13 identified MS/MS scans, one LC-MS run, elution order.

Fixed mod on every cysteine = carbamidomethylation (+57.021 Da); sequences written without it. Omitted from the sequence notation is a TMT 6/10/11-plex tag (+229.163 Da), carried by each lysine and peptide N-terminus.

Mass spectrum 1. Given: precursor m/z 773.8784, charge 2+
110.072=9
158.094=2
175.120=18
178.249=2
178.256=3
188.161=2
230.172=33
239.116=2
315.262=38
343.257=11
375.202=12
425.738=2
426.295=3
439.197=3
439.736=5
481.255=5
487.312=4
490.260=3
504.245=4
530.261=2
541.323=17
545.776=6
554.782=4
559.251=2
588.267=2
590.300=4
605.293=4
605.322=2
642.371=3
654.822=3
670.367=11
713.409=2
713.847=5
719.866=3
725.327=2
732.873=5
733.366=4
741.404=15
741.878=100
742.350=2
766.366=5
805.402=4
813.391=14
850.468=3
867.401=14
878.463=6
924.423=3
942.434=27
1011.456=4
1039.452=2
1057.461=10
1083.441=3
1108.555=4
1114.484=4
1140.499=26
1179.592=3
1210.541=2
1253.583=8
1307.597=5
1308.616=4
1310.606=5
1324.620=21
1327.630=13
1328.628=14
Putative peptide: IM(ox)DEAHTEAER
Probability correct: 0.99
Not ruled out: -
Assignments: y(1) (175.120), y(3) (375.202), y(4) (504.245), y(5) (605.293), y(6) (742.350), y(7) (813.391), y(8) (942.434), y(9) (1057.461), b(1) (343.257), b(3) (605.322), b(5) (805.402), y(1)-NH3 (158.094), y(5)-NH3 (588.267), y(6)-NH3 (725.327), y(8)-H2O (924.423), y(9)-H2O (1039.452), y(10)-CH4SO (1140.499), b(2)-CH4SO (426.295), b(3)-CH4SO (541.323), b(4)-CH4SO (670.367), b(5)-CH4SO (741.404), b(6)-CH4SO (878.463), b(8)-CH4SO (1108.555), b(9)-CH4SO (1179.592), a(1) (315.262), precursor-CH4SO++ (741.878), internal EAHT (439.197), immonium H (110.072), cleaved tag (230.172)

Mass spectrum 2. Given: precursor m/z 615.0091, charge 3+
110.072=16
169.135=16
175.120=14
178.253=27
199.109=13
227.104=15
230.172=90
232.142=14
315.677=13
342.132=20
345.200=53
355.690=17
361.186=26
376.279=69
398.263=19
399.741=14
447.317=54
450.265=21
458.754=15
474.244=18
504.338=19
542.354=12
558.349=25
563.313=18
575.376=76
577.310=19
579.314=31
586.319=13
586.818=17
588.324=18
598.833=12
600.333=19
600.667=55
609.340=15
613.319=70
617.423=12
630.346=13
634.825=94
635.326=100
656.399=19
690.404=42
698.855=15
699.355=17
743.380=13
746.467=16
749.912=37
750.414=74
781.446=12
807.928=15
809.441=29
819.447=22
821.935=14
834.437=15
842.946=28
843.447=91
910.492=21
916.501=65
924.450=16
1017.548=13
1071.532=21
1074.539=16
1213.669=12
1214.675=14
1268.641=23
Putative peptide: DERPVTPEDQAK
Probability correct: 0.99
Not ruled out: -
Assignments: y(1) (376.279), y(2) (447.317), y(3) (575.376), y(4) (690.404), y(5) (819.447), y(6) (916.501), y(6)++ (458.754), y(7) (1017.548), y(9) (1213.669), y(11)++ (749.912), b(1) (345.200), b(2) (474.244), b(3) (630.346), b(3)++ (315.677), b(8)++ (577.310), b(9) (1268.641), b(9)++ (634.825), b(10)++ (698.855), y(3)-NH3 (558.349), y(9)-NH3++ (598.833), b(3)-NH3 (613.319), b(4)-NH3++ (355.690), b(5)-NH3 (809.441), b(6)-NH3 (910.492), internal TP (199.109), internal PE (227.104), internal PED (342.132), cleaved tag (230.172), b(9)++ M+1 (635.326), b(10)++ M+1 (699.355), y(9) M+1 (1214.675)

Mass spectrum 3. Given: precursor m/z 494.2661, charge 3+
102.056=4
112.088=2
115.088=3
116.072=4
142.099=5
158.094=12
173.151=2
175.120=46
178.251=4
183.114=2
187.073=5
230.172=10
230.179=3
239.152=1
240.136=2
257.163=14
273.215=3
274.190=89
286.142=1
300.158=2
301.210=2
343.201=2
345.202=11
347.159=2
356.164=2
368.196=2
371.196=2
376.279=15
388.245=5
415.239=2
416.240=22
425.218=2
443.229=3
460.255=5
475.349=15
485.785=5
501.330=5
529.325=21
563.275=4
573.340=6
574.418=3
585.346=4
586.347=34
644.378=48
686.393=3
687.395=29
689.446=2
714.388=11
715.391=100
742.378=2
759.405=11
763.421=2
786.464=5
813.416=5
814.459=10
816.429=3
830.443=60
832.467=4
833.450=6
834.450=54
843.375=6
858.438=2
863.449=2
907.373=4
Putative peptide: ADM(ox)NDDVVK
Probability correct: 0.90
Not ruled out: -
Assignments: y(1) (376.279), y(2) (475.349), y(3) (574.418), y(4) (689.446), b(1) (301.210), b(2) (416.240), b(3) (563.275), b(6) (907.373), y(5)-H2O (786.464), b(6)-CH4SO (843.375), a(1) (273.215), a(2) (388.245), cleaved tag (230.172)

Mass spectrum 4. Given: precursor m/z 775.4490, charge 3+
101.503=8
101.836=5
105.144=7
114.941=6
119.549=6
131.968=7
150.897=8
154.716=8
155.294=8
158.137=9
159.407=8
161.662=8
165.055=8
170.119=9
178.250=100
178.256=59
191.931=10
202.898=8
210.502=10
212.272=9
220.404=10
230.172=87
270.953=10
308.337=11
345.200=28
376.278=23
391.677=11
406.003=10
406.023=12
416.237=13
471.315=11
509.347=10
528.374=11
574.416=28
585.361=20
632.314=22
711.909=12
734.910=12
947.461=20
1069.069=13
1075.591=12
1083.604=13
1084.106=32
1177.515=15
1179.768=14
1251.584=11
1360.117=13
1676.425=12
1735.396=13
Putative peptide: DATDLSDDDGKKK
Probability correct: 0.99
Not ruled out: -
Assignments: y(1) (376.278), y(4)++ (574.416), b(1) (345.200), b(2) (416.237), b(4) (632.314), b(7) (947.461), b(9) (1177.515), cleaved tag (230.172)

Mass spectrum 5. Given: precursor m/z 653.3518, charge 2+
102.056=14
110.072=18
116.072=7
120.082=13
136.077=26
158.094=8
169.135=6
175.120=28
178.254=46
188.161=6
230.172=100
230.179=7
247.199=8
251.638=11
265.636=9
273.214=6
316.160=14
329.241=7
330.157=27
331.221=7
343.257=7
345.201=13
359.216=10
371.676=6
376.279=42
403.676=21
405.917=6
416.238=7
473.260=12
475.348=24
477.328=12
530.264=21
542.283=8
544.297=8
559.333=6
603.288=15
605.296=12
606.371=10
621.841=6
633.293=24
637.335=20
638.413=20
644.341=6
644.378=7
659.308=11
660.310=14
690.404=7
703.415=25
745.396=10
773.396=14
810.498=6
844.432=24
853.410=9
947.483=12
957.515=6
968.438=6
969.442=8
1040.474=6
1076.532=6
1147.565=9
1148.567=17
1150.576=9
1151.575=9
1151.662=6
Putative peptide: EEDGLALSSR
Probability correct: 0.99
Not ruled out: -
Assignments: y(1) (175.120), y(7) (703.415), y(9) (947.483), b(1) (359.216), b(3) (603.288), b(4) (660.310), b(5) (773.396), b(6) (844.432), b(7) (957.515), y(1)-NH3 (158.094), a(1) (331.221), a(5) (745.396), precursor-H2O++ (644.341), immonium E (102.056), cleaved tag (230.172)

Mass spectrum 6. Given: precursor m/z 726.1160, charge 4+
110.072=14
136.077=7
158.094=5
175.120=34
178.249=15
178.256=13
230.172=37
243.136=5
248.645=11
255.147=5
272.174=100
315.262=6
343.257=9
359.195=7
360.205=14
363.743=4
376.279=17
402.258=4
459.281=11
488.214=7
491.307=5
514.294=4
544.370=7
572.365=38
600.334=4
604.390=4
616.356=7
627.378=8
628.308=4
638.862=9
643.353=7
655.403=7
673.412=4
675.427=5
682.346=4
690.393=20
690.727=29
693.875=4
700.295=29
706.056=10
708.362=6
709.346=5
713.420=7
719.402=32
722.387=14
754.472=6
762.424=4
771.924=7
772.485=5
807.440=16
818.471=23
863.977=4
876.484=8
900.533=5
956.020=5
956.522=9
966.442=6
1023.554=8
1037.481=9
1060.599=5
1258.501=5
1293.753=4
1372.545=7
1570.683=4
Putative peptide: ATGLM(ox)VIEVVNSNANGDPDRESDPR
Probability correct: 0.90
Not ruled out: -
Assignments: y(1) (175.120), y(2) (272.174), b(2) (402.258), b(3) (459.281), b(4) (572.365), b(5) (719.402), b(6) (818.471), b(8) (1060.599), y(1)-NH3 (158.094), y(2)-NH3 (255.147), b(5)-CH4SO (655.403), b(6)-CH4SO (754.472), a(4) (544.370), internal DRES (488.214), internal PDRESD (700.295), cleaved tag (230.172)

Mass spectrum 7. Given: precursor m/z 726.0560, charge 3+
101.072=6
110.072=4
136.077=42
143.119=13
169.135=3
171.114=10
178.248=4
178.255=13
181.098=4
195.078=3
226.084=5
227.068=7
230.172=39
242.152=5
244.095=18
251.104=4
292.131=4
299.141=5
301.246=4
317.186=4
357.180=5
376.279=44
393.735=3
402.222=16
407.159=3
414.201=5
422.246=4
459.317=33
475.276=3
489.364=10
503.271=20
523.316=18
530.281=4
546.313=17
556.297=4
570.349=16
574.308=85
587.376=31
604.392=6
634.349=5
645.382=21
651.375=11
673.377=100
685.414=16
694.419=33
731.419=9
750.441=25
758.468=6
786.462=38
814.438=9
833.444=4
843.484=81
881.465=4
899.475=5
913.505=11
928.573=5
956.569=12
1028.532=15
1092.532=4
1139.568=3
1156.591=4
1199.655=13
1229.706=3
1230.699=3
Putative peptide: GDTAVLGLQDYYQM(ox)K
Probability correct: 0.99
Not ruled out: -
Assignments: y(1) (376.279), y(2) (523.316), y(3) (651.375), y(4) (814.438), y(6) (1092.532), b(2) (402.222), b(3) (503.271), b(4) (574.308), b(5) (673.377), b(6) (786.462), b(7) (843.484), b(8) (956.569), b(10) (1199.655), y(2)-CH4SO (459.317), y(3)-CH4SO (587.376), y(3)-NH3 (634.349), y(4)-CH4SO (750.441), y(5)-CH4SO (913.505), y(6)-CH4SO (1028.532), y(7)-CH4SO (1156.591), b(4)-H2O (556.297), a(3) (475.276), a(4) (546.313), a(5) (645.382), a(6) (758.468), a(8) (928.573), internal AV-CO (143.119), internal AV (171.114), internal LQ (242.152), internal QD (244.095), internal YQ (292.131), internal LQD (357.180), internal QDY (407.159), internal GLQD (414.201), immonium Q (101.072), immonium Y (136.077), cleaved tag (230.172)

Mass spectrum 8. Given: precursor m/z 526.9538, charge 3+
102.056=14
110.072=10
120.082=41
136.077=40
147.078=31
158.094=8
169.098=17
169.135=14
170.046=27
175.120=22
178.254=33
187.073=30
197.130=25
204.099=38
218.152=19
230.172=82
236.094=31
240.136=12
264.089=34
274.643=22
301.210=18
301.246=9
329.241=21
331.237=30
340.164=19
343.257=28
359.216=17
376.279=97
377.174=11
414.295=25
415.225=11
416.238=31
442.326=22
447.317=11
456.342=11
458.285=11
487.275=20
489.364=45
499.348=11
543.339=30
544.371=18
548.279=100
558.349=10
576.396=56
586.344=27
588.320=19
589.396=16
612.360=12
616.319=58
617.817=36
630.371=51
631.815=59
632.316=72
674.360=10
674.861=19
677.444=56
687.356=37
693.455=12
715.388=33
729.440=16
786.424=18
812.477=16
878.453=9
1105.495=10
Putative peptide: NIEEYLLQDGR
Probability correct: 0.85
Not ruled out: -
Assignments: y(1) (175.120), y(5) (588.320), b(3) (586.344), b(4) (715.388), b(5) (878.453), y(1)-NH3 (158.094), a(3) (558.349), immonium E (102.056), immonium Y (136.077), cleaved tag (230.172)

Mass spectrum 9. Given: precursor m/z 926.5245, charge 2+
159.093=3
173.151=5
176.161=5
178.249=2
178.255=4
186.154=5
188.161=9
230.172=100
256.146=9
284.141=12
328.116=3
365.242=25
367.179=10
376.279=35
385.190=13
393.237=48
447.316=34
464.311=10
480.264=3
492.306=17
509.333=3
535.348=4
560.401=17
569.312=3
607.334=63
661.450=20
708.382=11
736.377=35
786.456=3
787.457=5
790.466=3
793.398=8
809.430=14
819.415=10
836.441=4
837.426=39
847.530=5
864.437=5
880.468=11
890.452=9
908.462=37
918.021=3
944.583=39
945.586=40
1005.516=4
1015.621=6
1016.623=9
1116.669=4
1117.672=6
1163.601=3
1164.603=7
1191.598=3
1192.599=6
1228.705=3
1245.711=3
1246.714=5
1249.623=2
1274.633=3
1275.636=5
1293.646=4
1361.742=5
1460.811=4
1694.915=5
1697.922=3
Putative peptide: YVDETAPWTLAK
Probability correct: 0.99
Not ruled out: -
Assignments: y(1) (376.279), y(2) (447.316), y(3) (560.401), y(4) (661.450), y(5) (847.530), y(6) (944.583), y(7) (1015.621), y(8) (1116.669), y(9) (1245.711), b(1) (393.237), b(2) (492.306), b(3) (607.334), b(4) (736.377), b(5) (837.426), b(6) (908.462), b(7) (1005.516), b(8) (1191.598), b(5)-H2O (819.415), b(6)-H2O (890.452), b(9)-H2O (1274.633), a(1) (365.242), a(2) (464.311), a(4) (708.382), a(5) (809.430), a(6) (880.468), a(8) (1163.601), internal PW-CO (256.146), internal PW (284.141), internal PWT-H2O (367.179), internal PWT (385.190), internal PWTLA (569.312), immonium W (159.093), cleaved tag (230.172), y(6) M+1 (945.586)

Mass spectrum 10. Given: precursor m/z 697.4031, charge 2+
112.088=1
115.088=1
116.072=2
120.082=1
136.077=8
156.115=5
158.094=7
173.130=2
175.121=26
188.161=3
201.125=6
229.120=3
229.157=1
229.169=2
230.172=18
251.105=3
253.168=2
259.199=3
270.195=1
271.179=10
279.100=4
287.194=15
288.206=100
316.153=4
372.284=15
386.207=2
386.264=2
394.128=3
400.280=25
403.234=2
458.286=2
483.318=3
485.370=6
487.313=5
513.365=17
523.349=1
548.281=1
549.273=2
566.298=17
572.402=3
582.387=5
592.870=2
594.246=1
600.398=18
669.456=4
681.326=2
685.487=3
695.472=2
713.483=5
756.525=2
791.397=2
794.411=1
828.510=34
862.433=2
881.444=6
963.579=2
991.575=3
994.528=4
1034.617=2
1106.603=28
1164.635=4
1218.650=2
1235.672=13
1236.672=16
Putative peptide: GLISLDYDLR
Probability correct: 0.99
Not ruled out: -
Assignments: y(1) (175.121), y(2) (288.206), y(3) (403.234), y(4) (566.298), y(5) (681.326), y(6) (794.411), y(7) (881.444), y(8) (994.528), b(1) (287.194), b(2) (400.280), b(3) (513.365), b(4) (600.398), b(5) (713.483), b(6) (828.510), b(7) (991.575), b(8) (1106.603), y(1)-NH3 (158.094), y(2)-H2O (270.195), y(2)-NH3 (271.179), y(3)-NH3 (386.207), y(4)-NH3 (549.273), b(4)-H2O (582.387), b(5)-H2O (695.472), a(1) (259.199), a(2) (372.284), a(3) (485.370), a(4) (572.402), a(5) (685.487), a(7) (963.579), internal IS-CO (173.130), internal IS (201.125), internal LD (229.120), internal DY-CO (251.105), internal DY (279.100), internal SLD (316.153), internal DYD (394.128), immonium R-NH3 (112.088), immonium Y (136.077), cleaved tag (230.172)

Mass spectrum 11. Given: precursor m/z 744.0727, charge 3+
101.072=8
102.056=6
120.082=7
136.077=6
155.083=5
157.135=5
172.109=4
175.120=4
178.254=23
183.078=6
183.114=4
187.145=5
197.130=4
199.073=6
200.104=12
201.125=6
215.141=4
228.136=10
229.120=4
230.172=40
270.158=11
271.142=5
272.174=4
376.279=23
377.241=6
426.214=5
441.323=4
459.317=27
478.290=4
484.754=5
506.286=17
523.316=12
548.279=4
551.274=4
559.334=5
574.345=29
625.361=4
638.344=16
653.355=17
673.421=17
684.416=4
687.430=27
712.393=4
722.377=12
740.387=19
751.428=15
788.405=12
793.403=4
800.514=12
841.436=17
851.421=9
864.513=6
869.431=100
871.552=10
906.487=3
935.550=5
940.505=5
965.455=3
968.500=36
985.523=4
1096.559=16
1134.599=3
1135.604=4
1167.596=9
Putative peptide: FEFSEVQAQAILDM(ox)K
Probability correct: 0.99
Not ruled out: -
Assignments: y(1) (376.279), y(2) (523.316), y(3) (638.344), y(4) (751.428), y(5) (864.513), y(6) (935.550), b(1) (377.241), b(2) (506.286), b(3) (653.355), b(4) (740.387), b(5) (869.431), b(6) (968.500), b(7) (1096.559), b(8) (1167.596), y(2)-CH4SO (459.317), y(3)-CH4SO (574.345), y(4)-CH4SO (687.430), y(5)-CH4SO (800.514), y(6)-CH4SO (871.552), b(4)-H2O (722.377), b(5)-H2O (851.421), a(2) (478.290), a(3) (625.361), a(4) (712.393), a(5) (841.436), a(6) (940.505), internal QA-CO (172.109), internal QA (200.104), internal EV-CO (201.125), internal VQ (228.136), internal EV (229.120), internal AQA (271.142), immonium Q (101.072), immonium E (102.056), immonium F (120.082), cleaved tag (230.172)

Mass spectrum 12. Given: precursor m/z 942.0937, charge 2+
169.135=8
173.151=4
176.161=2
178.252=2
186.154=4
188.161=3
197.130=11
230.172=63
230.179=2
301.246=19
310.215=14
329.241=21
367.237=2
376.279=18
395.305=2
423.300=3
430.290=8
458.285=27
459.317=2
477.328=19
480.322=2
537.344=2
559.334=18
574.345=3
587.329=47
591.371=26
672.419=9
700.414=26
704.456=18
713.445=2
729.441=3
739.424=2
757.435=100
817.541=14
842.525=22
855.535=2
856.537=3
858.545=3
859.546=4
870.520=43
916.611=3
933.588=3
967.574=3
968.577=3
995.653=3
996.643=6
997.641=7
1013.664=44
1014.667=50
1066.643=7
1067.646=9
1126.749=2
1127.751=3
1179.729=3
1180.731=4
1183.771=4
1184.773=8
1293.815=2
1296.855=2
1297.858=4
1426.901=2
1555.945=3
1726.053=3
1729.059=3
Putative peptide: VEELGIPVLLNTK
Probability correct: 0.99
Not ruled out: -
Assignments: y(1) (376.279), y(2) (477.328), y(3) (591.371), y(4) (704.456), y(5) (817.541), y(6) (916.611), y(7) (1013.664), y(8) (1126.749), y(9) (1183.771), y(10) (1296.855), b(1) (329.241), b(2) (458.285), b(3) (587.329), b(4) (700.414), b(5) (757.435), b(6) (870.520), b(7) (967.574), b(8) (1066.643), b(9) (1179.729), y(2)-H2O (459.317), y(3)-NH3 (574.345), y(7)-H2O (995.653), y(7)-NH3 (996.643), b(5)-H2O (739.424), a(1) (301.246), a(2) (430.290), a(3) (559.334), a(4) (672.419), a(5) (729.441), a(6) (842.525), internal PV-CO (169.135), internal PV (197.130), internal IPV (310.215), internal GIPV (367.237), internal IPVL (423.300), internal PVLLN (537.344), cleaved tag (230.172), b(7) M+1 (968.577), y(7)-NH3 M+1 (997.641), y(7) M+1 (1014.667), b(8) M+1 (1067.646)

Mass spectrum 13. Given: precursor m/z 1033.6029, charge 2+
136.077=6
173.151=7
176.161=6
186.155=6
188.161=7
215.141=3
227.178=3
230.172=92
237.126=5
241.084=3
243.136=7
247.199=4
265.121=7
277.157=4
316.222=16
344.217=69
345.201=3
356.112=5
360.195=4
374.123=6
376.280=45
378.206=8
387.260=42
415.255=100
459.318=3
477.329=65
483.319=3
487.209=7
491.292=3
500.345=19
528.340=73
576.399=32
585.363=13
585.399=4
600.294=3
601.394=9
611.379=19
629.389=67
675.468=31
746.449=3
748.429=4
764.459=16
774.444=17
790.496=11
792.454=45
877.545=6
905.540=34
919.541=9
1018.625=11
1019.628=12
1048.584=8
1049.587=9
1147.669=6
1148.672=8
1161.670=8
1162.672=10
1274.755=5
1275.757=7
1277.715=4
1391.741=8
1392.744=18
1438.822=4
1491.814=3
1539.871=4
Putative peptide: NALTYLLEEDVVTK
Probability correct: 0.99
Not ruled out: -
Assignments: y(1) (376.280), y(2) (477.329), y(3) (576.399), y(4) (675.468), y(5) (790.496), y(6) (919.541), y(7) (1048.584), y(8) (1161.670), y(9) (1274.755), b(1) (344.217), b(2) (415.255), b(3) (528.340), b(4) (629.389), b(5) (792.454), b(6) (905.540), b(7) (1018.625), b(8) (1147.669), b(10) (1391.741), y(2)-H2O (459.318), b(4)-H2O (611.379), b(5)-H2O (774.444), a(1) (316.222), a(2) (387.260), a(3) (500.345), a(4) (601.394), a(5) (764.459), a(6) (877.545), internal LT (215.141), internal LL (227.178), internal TY-CO (237.126), internal LE (243.136), internal TY (265.121), internal YL (277.157), internal EED-H2O (356.112), internal LTY-H2O (360.195), internal EED (374.123), internal LTY (378.206), internal LEED (487.209), internal LTYL (491.292), immonium Y (136.077), cleaved tag (230.172), b(7) M+1 (1019.628), y(7) M+1 (1049.587), b(8) M+1 (1148.672), y(8) M+1 (1162.672), y(9) M+1 (1275.757)

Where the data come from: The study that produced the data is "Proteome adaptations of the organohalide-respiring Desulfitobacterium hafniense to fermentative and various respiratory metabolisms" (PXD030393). The analysed material came from Desulfitobacterium hafniense DCB-2. Sample details: strain: DCB-2; material: cells; extract: OFF-Gel peptide fraction; fraction: 01. Enzymatic digestion was performed using trypsin. Note that the data were acquired on Orbitrap Fusion Lumos with HCD fragmentation.